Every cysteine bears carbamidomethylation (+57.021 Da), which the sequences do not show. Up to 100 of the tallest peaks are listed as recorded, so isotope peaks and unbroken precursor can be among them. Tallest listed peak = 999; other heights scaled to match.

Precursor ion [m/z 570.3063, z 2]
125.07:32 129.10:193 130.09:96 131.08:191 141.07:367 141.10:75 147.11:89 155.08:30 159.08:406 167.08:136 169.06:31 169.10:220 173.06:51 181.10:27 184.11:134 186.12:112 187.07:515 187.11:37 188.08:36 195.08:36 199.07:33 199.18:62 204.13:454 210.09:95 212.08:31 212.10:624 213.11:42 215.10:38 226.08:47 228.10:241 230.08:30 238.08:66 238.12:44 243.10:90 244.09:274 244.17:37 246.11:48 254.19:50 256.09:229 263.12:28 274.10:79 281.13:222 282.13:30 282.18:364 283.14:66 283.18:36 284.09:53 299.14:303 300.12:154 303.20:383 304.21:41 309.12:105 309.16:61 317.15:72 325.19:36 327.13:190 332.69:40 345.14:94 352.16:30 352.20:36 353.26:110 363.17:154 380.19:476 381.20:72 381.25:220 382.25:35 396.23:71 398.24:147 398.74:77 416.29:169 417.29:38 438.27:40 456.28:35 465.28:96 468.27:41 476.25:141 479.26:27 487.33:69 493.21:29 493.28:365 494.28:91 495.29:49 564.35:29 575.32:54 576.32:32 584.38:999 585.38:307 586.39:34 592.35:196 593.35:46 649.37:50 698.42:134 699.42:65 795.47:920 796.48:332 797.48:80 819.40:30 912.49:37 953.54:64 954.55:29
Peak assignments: y1 147.11, y2 204.13, y3 303.20, y4 416.29, y5 487.33, y6 584.38, y7 698.42, y8 795.47, y8^2 398.24, y10 953.54, b2 187.07, b3 244.09, b4 345.14, y1-H2O 129.10, y1-NH3 130.09, y2-H2O 186.12, y2-NH3 187.11, y10-H2O^2 468.27, b2-H2O 169.06, b3-H2O 226.08, b4-H2O 327.13, b9-H2O 819.40, a2 159.08, a4 317.15, int PA-CO 141.10, int PA 169.10, int N[Deamidated]G 173.06, int PN-CO 184.11, int PN 212.10, int N[Deamidated]GT-H2O 256.09, int N[Deamidated]GT 274.10, int PAI 282.18, int NPA 283.14, int PNP 309.16, int PNPA 380.19, int PAIV 381.25, int NPAI 396.23, int PAIVG 438.27, int PNPAI 493.28, int PNPAIV 592.35, b2 13C 188.08, int PN 13C 213.11, int PAI 13C 283.18, y3 13C 304.21, int PNPA 13C 381.20, int PAIV 13C 382.25, y8^2 13C 398.74, y4 13C 417.29, int PNPAI 13C 494.28, y6 13C 585.38, y6 13C2 586.39, int PNPAIV 13C 593.35, y7 13C 699.42, y8 13C 796.48, y8 13C2 797.48
Call: AN[Deamidated]GTPNPAIVGK
Confidence: 99%
Elemental formula: C49H82N14O17
Theoretical neutral mass: 1138.5982 Da
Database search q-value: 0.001
Neutral mass: 1138.598 Da

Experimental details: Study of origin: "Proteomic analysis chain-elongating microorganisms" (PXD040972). Sample conditions: organism: Clostridium kluyveri-dominated enrichment culture; material: cell pellet; medium: mineral medium. Digest: trypsin. The mass spectrometer used was Q Exactive, with HCD as the fragmentation method.